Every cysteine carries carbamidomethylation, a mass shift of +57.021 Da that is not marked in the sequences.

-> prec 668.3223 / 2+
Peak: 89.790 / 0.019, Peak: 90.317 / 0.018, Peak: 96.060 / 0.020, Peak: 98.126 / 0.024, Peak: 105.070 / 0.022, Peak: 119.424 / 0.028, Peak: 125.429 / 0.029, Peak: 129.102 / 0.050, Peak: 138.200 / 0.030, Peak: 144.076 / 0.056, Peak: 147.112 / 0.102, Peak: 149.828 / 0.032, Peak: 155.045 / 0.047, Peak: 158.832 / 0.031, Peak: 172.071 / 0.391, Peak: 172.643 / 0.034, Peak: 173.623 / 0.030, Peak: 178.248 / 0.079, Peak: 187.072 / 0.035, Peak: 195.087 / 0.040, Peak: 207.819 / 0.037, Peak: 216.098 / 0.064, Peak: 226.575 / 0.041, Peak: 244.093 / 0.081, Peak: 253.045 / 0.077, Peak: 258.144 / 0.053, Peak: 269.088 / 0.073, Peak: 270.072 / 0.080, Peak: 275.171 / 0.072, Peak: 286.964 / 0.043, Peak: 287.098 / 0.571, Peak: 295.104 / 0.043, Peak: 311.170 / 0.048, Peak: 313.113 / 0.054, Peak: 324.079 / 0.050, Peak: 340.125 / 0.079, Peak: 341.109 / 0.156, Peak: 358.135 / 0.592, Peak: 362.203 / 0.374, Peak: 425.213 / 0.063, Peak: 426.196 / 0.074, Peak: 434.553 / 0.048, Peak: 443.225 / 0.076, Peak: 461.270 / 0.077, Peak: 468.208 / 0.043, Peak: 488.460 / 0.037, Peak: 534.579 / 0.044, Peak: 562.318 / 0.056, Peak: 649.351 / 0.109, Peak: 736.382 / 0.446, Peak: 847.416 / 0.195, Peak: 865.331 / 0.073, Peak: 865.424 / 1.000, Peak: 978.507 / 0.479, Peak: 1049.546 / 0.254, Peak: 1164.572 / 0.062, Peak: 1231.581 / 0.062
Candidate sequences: {"NGDAIESSTVSQK": 0.99}
PTMs: none; Elemental formula: C53H90N16O24; Explained intensity: 80%; Backbone bonds with an ion: 11 of 12; Measured neutral mass: 1334.630 Da; Stretches of unproven order: N1-G2
Annotation: 865.424 y8 | 358.135 b4 | 287.098 b3 | 978.507 y9 | 736.382 y7 | 172.071 b2 | 362.203 y3 | 1049.546 y10 | 847.416 y8-H2O | 341.109 b4-NH3 | 649.351 y6 | 147.112 y1 | 244.093 internal GDA | 270.072 b3-NH3 | 340.125 b4-H2O | 461.270 y4 | 269.088 b3-H2O | 275.171 y2 | 216.098 internal SQ | 1164.572 y11 | 144.076 a2 | 562.318 y5 | 258.144 y2-NH3 | 129.102 y1-H2O | 155.045 b2-NH3 | 187.072 internal DA

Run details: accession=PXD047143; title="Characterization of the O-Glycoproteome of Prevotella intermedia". The sample was taken from Prevotella intermedia ATCC 25611 = DSM 20706. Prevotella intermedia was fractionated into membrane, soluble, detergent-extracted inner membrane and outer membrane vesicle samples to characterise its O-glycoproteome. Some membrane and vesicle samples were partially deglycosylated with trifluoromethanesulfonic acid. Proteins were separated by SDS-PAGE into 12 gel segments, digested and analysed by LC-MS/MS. The sample: strain: ATCC 25611. Cleaved with trypsin. What were the spectra measured on? Orbitrap Fusion Lumos.